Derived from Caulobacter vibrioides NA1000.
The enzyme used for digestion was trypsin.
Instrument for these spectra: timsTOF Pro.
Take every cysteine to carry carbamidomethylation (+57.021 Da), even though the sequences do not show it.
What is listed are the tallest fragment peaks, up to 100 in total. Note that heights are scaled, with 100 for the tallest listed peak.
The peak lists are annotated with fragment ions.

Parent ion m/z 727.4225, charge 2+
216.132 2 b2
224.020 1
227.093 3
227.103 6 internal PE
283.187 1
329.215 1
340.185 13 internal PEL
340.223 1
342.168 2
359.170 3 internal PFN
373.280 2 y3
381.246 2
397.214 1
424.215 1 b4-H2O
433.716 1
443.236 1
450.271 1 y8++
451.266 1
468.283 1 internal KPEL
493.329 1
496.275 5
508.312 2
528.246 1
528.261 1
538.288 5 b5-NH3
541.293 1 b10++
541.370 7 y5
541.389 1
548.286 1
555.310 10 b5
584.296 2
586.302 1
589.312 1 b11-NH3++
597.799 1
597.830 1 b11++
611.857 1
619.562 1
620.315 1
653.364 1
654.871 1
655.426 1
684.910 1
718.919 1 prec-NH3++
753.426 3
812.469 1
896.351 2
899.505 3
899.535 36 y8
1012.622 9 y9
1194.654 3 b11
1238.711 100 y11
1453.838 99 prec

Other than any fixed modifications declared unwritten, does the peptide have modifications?
No, none to report.

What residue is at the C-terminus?
Lysine, i.e. K.

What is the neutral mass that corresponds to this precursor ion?
That works out to 1452.830 Da: (m/z − 1.00728) × 2.

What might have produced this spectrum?
SKPELPFNPALLK
Confidence: 0.99

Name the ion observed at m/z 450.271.
Peak m/z 450.271 -> y8++: the last 8 residues (PFNPALLK), charge 2+.

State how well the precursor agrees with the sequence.
theoretical_mz=727.4243; error=-2.5 ppm.

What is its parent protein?
DNA-directed RNA polymerase subunit alpha (rpoA, B8H4F8), residues 244 to 256.

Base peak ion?
m/z 1238.711 is identified as y11, representing the last 11 residues (PELPFNPALLK), charge 1+.